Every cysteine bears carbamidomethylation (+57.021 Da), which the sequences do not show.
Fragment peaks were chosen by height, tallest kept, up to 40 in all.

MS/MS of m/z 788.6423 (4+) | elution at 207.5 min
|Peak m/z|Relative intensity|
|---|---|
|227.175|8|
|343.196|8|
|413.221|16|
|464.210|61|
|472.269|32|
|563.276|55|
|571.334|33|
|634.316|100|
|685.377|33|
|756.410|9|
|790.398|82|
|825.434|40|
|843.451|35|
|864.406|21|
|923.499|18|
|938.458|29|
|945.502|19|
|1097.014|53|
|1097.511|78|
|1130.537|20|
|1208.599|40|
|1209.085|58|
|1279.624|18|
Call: RFPAVNASIDGSDIVYHGYADIGVAVSSDR, highly likely, 90%
Mods: none
Elemental formula: C138H211N39O46
Monoisotopic mass: 3150.5370 Da
Precursor mass error: +1.0 ppm
Matched intensity: 58%
Annotated peaks: 464.210 y4 | 563.276 y5 | 634.316 y6 | 790.398 y8 | 472.269 b4 | 571.334 b5 | 685.377 b6 | 343.196 b6 2+ | 756.410 b7 | 843.451 b8 | 825.434 b8-H2O | 413.221 b8-H2O 2+

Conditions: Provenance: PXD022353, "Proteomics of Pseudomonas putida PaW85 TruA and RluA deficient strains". Species of origin: Pseudomonas putida KT2440. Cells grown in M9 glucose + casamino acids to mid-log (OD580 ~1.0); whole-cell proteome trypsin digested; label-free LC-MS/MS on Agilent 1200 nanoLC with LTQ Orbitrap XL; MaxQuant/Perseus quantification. Recorded for this sample: strain: PaW85 (KT2440 isogenic); material: whole cells; genotype: wild type; medium: M9 glucose + casamino acids; time: mid-log phase. Digestion: trypsin. Spectra from LTQ Orbitrap XL.